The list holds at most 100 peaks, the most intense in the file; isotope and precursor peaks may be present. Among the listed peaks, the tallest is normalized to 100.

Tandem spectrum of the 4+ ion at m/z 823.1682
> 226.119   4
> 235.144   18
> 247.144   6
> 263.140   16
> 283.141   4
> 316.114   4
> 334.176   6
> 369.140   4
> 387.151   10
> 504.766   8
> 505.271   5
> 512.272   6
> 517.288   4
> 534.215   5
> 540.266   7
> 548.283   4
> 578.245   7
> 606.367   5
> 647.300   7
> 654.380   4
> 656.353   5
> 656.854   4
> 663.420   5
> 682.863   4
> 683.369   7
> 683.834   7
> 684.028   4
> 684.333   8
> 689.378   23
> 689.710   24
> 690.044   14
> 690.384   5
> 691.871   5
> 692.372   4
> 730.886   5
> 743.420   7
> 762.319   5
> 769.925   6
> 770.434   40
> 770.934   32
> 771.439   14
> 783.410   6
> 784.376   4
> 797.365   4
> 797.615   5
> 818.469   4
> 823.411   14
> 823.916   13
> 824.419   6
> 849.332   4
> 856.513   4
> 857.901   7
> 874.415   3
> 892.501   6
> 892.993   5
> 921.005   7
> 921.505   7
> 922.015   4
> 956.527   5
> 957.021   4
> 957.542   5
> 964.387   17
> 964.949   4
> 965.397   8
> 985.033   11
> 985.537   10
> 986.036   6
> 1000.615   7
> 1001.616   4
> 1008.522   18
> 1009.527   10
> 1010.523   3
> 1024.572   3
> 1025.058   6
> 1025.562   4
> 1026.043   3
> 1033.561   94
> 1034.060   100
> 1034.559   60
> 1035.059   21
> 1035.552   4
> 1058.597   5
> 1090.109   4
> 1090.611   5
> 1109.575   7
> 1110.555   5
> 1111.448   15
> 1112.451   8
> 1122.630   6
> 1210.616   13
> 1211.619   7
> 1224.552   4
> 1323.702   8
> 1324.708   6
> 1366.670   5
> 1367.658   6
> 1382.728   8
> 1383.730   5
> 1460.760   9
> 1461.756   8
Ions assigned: [(1034.06, "y19++ M+1"), (1033.56, "y19++"), (1034.56, "y19++ M+2"), (689.71, "y19+++ M+1"), (689.38, "y19+++"), (1035.06, "y19++ M+3"), (1008.52, "y8"), (235.14, "a2"), (964.39, "b9"), (263.14, "b2"), (1111.45, "b10"), (690.04, "y19+++ M+2"), (1210.62, "y10"), (985.03, "y18++"), (1009.53, "y8 M+1"), (985.54, "y18++ M+1"), (387.15, "internal DPSS"), (1460.76, "y12"), (965.40, "b9 M+1"), (1112.45, "b10 M+1"), (504.77, "y8++"), (1461.76, "y12 M+1"), (1323.70, "y11"), (1211.62, "y10 M+1"), (578.25, "b5"), (1109.58, "y9"), (921.01, "y16++"), (921.51, "y16++ M+1"), (647.30, "internal PSSDFL"), (1025.06, "y19-NH3++"), (986.04, "y18++ M+2"), (334.18, "b3"), (783.41, "y6"), (1324.71, "y11 M+1"), (892.50, "y15++"), (730.89, "y12++"), (1090.61, "y20++ M+1"), (505.27, "y8++ M+1"), (690.38, "y19+++ M+3"), (956.53, "y17++"), (1090.11, "y20++"), (1224.55, "b11"), (957.02, "y17++ M+1"), (922.02, "y16++ M+2"), (226.12, "internal PQ"), (283.14, "internal PGAG"), (316.11, "internal AED"), (1025.56, "y19-NH3++ M+1"), (1010.52, "y8 M+2")]
Top hit: VYAEDPSSDFLPGAGPLLHLTTPQETQHIR (confidence 99%)
Precursor mass error: +0.7 ppm; Matched intensity: 66%; Bond coverage: 16 of 29; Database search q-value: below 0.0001; Protein: Methylcrotonoyl-CoA carboxylase subunit alpha, mitochondrial (NEMVEDRAFT_v1g162924, A7RUP0); Protein positions: 372-401

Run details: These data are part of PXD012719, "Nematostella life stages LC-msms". The sample was taken from Nematostella vectensis. The digestion used trypsin. The spectra come from Q Exactive, and fragmentation was by HCD.